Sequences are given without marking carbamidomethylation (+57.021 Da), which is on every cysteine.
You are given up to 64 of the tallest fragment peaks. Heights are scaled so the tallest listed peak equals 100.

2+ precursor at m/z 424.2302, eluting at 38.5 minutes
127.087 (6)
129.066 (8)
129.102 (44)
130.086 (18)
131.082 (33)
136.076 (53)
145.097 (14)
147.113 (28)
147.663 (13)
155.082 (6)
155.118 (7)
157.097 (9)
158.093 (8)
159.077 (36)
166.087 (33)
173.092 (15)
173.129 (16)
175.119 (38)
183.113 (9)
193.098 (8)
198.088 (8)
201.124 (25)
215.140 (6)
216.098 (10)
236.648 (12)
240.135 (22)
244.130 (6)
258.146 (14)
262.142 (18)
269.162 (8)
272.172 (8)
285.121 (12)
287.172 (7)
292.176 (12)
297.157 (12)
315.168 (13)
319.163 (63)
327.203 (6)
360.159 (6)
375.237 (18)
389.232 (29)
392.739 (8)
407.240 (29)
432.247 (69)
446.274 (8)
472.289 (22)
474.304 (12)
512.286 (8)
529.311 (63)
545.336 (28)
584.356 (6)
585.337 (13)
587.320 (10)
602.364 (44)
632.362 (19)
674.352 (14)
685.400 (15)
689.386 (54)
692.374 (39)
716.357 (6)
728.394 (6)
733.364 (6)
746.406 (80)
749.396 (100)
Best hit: TGGSILGDK
Probability correct: 99%
Modifications: none
Precursor mass error: +1.4 ppm
Source protein: Probable GTPase Rv1496 (Rv1496, P9WPZ1)
Taxon: Mycobacterium tuberculosis
Observed mass: 846.446 Da
Order taken from the database: none
Fragment ions: 129.102 [y1-H2O+], 130.086 [y1-NH3+], 131.082 [a2+], 147.113 [y1+], 159.077 [b2+], 198.088 [b3-H2O+], 216.098 [b3+], 240.135 [internal-GSI-H2O], 244.130 [y2-H2O+], 258.146 [internal-GSI], 262.142 [y2+], 285.121 [b4-H2O+], 315.168 [internal-GGSI], 319.163 [y3+], 432.247 [y4+], 545.336 [y5+], 632.362 [y6+], 689.386 [y7+], 728.394 [y8-H2O+], 746.406 [y8+]

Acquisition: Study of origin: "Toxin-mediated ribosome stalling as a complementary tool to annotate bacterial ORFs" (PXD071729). Sample organism: Mycobacterium tuberculosis H37Rv. Proteins were cut into peptides with trypsin. Mass spectrometer used: Orbitrap Eclipse.